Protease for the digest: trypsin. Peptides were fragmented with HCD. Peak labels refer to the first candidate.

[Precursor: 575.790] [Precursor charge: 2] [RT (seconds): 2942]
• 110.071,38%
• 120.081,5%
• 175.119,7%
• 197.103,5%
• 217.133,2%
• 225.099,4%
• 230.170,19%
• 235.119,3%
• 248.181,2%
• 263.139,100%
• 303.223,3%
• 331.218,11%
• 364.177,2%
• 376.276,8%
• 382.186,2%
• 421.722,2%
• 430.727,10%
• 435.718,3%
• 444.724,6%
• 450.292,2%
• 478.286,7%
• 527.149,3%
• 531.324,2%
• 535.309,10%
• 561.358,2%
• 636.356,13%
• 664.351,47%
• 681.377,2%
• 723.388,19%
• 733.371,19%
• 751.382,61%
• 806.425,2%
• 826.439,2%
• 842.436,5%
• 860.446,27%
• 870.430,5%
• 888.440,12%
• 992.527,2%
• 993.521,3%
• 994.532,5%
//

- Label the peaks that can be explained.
  Imm-H 110.071
Imm-F 120.081
SH-28 internal 197.103
SH internal 225.099
whole tag 230.170
HP internal 235.119
y2 263.139
a1 303.223
b1 331.218
y3-18 382.186
b6-18^2+ 435.718
b6^2+ 444.724
a2 450.292
b2 478.286
b3 535.309
a4 636.356
b4 664.351
a5 723.388
b5-18 733.371
b5 751.382
a6 860.446
b6-18 870.430
b6 888.440

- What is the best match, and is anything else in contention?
  * [TMT6plex]-TFGESHPF | 99%

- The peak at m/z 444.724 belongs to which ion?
  For m/z 444.724, the assignment is b6^2+: the first 6 residues (TFGESH), charge 2+.

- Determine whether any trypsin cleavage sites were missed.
  The peptide contains none.